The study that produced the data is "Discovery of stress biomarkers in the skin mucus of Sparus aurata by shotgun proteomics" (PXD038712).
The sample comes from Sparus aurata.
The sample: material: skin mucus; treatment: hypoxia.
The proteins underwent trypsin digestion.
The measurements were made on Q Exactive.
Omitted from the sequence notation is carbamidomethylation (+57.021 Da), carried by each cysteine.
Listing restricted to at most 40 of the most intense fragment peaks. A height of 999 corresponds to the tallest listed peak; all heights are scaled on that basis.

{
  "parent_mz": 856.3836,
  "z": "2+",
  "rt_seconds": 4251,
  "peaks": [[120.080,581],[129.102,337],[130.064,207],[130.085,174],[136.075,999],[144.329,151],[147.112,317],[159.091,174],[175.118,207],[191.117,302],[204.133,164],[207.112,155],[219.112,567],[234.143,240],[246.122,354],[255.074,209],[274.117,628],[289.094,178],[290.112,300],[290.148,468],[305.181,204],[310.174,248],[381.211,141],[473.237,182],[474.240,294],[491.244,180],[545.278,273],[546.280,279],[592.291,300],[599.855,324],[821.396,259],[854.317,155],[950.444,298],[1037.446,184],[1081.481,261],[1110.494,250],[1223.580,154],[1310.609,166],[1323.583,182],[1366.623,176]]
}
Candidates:
* SWVNQM(+15.99)ETQTGEASK	more likely than not
* SW(+15.99)VNQMETQTGEASK	less likely
Source protein: IQ motif containing GTPase activating protein 1 (IQGAP1, A0A671W2W0) | Taxon: Sparus aurata | Measured neutral mass: 1710.753 Da
Explained peaks for the leading candidate: 274.117 [b2]; 246.122 [a2]; 129.102 [y1-H2O]; 147.112 [y1]; 592.291 [y6]; 950.444 [y9]; 821.396 [y8]; 234.143 [y2]; 305.181 [y3]; 473.237 [y5-H2O]; 491.244 [y5]; 159.091 [imm. W]; 130.085 [y1-NH3]